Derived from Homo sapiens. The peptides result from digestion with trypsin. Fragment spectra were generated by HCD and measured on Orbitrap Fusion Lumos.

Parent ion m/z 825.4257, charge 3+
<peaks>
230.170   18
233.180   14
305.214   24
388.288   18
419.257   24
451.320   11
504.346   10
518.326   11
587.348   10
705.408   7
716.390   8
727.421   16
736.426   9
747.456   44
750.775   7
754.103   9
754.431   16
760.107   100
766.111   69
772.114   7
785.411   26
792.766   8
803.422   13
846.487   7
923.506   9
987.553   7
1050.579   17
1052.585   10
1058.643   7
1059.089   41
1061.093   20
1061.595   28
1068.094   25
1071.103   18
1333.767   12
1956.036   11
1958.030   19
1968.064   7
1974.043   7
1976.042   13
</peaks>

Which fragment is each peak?
451.320 is y1 +K[TMTpro] | 747.456 is y7(2+) | 419.257 is b1 +[TMTpro]-N | 518.326 is b2 +V | 846.487 is y9-H3PO4(2+) | 1958.030 is y11-H3PO4 | 587.348 is b3-H3PO4 | 716.390 is b4-H3PO4 | 792.766 is precursor-H3PO4(3+) | 305.214 is whole tag

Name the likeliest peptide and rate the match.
{"[TMTpro]-NVS[Phospho]ES[Phospho]PNRK[TMTpro]NEK[TMTpro]": "99%"}

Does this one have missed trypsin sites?
2 skipped, after R8 and K9.

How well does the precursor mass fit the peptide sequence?
Taking 825.4256 as the calculated m/z, the error equals +0.1 ppm.

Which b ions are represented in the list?
b1 and b2.

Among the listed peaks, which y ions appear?
y1 and y7.